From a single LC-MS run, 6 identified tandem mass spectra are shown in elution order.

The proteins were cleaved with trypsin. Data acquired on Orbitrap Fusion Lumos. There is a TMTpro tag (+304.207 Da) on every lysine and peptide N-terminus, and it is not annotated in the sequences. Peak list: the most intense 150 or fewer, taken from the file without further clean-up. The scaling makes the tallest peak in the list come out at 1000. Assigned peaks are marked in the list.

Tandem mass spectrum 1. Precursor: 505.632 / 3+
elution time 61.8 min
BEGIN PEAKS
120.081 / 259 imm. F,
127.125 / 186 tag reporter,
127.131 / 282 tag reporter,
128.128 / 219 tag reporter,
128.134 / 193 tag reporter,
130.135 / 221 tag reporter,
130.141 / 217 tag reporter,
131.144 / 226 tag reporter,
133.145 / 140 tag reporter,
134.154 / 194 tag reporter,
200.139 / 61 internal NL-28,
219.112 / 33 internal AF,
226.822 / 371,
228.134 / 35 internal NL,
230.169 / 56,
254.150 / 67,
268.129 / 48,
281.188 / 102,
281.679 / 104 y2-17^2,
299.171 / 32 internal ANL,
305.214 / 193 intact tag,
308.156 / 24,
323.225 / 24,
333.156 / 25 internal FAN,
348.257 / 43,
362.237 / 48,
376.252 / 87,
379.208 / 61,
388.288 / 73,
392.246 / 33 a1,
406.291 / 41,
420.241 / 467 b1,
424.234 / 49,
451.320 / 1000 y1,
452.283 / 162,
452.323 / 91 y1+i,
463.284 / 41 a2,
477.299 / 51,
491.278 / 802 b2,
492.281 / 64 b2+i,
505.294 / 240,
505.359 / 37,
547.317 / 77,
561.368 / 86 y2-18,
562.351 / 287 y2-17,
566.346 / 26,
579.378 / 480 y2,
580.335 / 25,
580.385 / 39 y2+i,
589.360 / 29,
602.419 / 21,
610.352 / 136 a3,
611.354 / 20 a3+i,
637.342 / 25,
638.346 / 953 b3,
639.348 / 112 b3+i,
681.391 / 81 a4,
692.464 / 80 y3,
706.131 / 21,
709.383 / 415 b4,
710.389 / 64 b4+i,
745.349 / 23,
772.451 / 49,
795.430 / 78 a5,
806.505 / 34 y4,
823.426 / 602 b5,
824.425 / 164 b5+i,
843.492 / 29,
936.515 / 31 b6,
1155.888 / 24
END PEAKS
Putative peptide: N(+0.98)AFANLQK (confidence 99%)
PTMs: deamidation on N1 | Formula: C56[13C]14H113N13[15N]4O19 | Order not fixed by the main ion series: none

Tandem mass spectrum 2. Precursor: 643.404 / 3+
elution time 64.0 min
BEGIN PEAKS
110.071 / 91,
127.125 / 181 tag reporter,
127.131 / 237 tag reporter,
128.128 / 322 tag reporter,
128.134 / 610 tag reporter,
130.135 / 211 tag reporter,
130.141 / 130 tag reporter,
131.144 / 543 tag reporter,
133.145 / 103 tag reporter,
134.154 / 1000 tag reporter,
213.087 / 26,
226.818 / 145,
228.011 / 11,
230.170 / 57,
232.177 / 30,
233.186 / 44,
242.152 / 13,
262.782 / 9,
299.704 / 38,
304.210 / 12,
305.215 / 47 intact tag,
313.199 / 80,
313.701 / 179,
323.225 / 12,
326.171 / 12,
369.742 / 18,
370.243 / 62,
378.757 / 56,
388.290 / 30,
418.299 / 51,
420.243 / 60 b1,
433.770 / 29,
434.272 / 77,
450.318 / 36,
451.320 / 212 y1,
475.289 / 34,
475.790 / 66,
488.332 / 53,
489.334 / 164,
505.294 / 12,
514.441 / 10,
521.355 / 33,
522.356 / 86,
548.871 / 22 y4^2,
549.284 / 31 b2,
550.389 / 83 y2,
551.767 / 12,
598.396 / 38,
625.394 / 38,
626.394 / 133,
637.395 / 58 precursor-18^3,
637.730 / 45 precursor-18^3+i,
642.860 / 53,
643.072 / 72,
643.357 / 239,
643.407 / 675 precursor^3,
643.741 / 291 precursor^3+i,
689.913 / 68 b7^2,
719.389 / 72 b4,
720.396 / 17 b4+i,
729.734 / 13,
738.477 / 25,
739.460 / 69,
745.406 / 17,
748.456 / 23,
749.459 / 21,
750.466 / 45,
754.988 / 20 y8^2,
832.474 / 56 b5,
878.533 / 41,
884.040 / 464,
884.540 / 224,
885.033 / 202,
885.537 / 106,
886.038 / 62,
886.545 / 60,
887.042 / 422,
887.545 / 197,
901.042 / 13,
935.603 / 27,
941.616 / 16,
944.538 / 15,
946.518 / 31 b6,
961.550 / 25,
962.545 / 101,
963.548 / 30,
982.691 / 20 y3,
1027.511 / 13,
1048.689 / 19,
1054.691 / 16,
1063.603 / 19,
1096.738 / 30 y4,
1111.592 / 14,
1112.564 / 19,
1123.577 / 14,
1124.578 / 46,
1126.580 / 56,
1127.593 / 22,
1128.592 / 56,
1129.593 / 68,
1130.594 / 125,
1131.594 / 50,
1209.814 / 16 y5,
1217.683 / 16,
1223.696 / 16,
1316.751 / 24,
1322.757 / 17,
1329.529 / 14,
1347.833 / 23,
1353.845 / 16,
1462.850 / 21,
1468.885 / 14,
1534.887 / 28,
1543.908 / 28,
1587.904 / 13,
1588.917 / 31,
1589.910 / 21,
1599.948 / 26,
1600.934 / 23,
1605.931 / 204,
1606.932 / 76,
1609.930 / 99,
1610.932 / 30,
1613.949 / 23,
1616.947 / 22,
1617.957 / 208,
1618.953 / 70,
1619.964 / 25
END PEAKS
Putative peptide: DEGLLNKVK (confidence 99%)
PTMs: only the fixed ones | Formula: C68[13C]21H153N15[15N]6O24 | Order not fixed by the main ion series: G3-L4

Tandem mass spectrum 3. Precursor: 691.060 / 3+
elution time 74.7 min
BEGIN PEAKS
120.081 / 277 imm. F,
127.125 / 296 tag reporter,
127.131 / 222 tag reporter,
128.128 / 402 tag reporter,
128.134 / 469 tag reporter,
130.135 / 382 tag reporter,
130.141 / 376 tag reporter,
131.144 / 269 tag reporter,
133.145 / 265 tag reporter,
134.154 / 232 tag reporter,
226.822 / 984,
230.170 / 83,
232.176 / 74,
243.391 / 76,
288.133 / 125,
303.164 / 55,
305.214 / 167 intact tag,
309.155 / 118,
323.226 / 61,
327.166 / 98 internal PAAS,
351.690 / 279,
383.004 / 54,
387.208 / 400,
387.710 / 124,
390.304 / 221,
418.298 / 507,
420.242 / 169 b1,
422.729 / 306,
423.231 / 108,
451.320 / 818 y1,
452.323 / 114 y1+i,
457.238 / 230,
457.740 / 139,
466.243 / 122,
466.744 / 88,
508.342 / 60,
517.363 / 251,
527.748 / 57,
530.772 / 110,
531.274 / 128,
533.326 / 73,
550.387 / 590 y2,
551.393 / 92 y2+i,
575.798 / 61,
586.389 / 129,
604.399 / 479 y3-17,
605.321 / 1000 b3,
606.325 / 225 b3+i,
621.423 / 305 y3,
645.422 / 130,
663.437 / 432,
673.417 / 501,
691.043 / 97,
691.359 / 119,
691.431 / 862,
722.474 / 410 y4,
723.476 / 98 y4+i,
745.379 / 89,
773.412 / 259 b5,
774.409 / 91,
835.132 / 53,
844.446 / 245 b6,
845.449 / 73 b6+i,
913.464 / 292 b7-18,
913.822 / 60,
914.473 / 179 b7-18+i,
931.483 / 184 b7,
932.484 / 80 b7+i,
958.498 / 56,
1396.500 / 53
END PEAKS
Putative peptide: N(+0.98)GQPAASFASLTAVK (confidence 99%)
PTMs: deamidation on N1 | Formula: C80[13C]14H153N19[15N]4O28 | Taxon: Bdellovibrio bacteriovorus | Order not fixed by the main ion series: G2-Q3, P4-A5, F8-L11

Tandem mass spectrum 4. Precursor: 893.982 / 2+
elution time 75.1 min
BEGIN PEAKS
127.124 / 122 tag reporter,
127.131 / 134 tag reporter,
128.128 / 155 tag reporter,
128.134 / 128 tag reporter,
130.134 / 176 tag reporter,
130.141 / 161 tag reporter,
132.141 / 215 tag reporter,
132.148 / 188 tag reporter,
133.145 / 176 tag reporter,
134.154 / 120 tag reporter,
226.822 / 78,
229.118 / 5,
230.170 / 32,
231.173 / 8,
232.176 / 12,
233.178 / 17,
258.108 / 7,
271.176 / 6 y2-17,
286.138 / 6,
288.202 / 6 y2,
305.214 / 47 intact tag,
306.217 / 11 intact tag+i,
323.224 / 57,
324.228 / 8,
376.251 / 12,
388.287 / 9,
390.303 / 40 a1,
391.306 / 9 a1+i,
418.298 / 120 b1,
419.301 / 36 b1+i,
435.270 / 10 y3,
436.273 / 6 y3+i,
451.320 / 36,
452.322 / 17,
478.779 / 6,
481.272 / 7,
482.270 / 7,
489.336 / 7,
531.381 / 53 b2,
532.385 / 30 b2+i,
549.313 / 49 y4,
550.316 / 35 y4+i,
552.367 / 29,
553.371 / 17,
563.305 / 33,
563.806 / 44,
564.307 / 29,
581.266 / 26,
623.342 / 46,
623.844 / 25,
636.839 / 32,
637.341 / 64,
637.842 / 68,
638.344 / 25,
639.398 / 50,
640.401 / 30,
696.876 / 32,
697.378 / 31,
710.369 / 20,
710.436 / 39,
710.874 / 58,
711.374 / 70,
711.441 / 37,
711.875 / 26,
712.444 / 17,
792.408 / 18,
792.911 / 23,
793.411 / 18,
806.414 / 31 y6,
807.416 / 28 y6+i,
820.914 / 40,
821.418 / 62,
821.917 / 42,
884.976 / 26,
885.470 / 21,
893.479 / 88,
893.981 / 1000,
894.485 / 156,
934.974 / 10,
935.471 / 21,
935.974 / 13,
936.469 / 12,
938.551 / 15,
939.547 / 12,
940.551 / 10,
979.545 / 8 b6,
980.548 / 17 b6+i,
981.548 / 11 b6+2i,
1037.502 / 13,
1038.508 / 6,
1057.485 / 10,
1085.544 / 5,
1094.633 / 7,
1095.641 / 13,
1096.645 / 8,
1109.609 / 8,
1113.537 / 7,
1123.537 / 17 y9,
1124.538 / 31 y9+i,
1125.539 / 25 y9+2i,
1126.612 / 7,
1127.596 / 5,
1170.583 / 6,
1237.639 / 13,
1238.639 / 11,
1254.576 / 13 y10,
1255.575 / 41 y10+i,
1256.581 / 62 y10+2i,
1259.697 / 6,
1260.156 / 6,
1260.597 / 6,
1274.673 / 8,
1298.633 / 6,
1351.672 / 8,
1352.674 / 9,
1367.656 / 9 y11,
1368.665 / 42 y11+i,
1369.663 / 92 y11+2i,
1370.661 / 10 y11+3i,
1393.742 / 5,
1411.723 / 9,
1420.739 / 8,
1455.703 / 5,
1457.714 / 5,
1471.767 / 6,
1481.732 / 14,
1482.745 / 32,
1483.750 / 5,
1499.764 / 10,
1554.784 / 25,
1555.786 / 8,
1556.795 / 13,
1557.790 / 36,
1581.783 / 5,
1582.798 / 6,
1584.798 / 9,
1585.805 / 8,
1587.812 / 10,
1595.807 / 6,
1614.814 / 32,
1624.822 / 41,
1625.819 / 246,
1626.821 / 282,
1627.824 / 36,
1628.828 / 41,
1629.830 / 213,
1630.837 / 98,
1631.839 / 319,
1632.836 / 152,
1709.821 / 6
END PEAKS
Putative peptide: LIMSTEQENFIR isolated at M+2 (confidence 90%)
PTMs: only the fixed ones | Formula: C72[13C]7H130N18[15N]2O24S | Taxon: Bdellovibrio bacteriovorus | Order not fixed by the main ion series: S4-E6, Q7-E8, I11-R12

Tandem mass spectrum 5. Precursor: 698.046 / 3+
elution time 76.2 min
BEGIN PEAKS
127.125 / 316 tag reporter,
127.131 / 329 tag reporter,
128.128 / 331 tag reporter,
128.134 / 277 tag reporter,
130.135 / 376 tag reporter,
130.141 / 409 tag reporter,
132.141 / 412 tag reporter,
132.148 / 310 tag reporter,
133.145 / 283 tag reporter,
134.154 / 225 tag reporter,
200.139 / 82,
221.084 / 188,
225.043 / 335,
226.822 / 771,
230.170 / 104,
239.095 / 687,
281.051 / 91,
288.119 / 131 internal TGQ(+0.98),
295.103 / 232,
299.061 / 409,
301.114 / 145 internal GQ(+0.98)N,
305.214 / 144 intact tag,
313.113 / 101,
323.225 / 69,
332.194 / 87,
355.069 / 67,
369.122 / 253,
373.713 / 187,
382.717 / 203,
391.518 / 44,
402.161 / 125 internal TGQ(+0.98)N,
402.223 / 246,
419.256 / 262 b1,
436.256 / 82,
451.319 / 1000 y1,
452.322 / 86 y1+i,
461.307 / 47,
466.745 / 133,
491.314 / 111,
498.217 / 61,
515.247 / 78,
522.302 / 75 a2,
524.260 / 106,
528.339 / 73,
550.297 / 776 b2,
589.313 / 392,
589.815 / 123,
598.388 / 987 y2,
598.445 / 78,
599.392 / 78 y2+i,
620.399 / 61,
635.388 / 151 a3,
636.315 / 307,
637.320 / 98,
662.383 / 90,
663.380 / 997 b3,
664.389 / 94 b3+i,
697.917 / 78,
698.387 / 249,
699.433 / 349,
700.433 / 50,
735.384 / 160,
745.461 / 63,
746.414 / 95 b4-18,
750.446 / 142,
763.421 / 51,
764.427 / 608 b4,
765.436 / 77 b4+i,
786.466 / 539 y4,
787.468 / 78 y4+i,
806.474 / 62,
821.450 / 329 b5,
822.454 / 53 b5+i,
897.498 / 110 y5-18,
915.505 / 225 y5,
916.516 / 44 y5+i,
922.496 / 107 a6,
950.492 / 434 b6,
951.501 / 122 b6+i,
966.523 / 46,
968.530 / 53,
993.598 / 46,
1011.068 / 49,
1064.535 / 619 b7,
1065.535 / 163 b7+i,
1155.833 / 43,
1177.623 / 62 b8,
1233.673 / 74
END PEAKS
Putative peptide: NMLTGQ(+0.98)NLESTFK (confidence 95%)
PTMs: deamidation on Q6 | Formula: C79[13C]14H152N18[15N]4O29S | Taxon: Bdellovibrio bacteriovorus | Order not fixed by the main ion series: S10-T11

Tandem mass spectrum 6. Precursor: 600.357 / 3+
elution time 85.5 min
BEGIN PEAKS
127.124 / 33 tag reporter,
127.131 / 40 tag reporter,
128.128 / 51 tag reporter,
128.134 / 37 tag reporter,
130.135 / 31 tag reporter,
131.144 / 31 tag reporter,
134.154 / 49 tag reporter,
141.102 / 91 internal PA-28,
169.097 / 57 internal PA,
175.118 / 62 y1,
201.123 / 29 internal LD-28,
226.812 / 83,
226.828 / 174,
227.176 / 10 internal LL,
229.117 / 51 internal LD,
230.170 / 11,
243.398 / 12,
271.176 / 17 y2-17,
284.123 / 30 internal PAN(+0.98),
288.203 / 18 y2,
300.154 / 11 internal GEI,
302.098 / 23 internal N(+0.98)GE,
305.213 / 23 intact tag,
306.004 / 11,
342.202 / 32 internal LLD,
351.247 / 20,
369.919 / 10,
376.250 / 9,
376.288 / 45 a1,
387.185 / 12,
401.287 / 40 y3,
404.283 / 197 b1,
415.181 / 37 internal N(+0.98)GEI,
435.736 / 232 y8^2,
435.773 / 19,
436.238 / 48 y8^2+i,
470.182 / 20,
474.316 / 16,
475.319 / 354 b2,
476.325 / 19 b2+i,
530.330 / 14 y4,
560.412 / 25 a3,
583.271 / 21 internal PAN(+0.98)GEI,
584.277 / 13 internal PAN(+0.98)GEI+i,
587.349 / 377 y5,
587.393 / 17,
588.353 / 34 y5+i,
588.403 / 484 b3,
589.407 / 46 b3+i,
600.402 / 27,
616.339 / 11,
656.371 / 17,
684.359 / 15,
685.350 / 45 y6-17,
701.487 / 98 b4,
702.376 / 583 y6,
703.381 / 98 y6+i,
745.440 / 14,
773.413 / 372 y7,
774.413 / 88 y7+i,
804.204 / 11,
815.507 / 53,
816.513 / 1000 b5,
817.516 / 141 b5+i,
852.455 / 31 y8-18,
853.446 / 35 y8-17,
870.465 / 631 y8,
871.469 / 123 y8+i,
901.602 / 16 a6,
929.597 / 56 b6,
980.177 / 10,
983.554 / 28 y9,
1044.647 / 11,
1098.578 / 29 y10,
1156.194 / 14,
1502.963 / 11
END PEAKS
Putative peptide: VALLDIPAN(+0.98)GEIIR (confidence 99%)
PTMs: deamidation on N9 | Formula: C75[13C]7H140N18[15N]2O24 | Order not fixed by the main ion series: none